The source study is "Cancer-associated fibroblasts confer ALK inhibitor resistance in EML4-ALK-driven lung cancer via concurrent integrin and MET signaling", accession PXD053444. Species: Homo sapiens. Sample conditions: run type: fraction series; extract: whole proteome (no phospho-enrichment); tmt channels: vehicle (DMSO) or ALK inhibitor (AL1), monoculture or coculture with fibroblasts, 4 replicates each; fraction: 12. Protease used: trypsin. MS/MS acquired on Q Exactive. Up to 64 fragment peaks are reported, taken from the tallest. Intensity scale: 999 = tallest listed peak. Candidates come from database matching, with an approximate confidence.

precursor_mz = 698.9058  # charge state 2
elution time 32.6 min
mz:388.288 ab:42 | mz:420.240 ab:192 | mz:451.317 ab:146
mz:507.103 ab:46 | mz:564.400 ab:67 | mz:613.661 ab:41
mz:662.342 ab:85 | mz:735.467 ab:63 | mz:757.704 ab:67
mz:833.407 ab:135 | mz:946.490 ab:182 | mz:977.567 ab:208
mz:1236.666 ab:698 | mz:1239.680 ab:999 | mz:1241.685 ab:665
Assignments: 451.317 y1+, 564.400 y2+, 735.467 y4+, 977.567 y6+, 420.240 b1+, 662.342 b3+, 833.407 b5+, 946.490 b6+
Rank 1: [+304.2071]-DNQGNLK[+304.2071], confident
Modified residues: a TMTpro tag on the N-terminus and a TMTpro tag on K7
Chemical formula: C47[13C]14H103N13[15N]4O19
Theoretical neutral mass: 1395.7967 Da
Precursor mass error: +0.2 ppm
Explained intensity: 30%
Bonds covered: 4 of 6
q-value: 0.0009
Observed mass: 1395.797 Da
Residues the ladder does not order: N2-Q3, G4-N5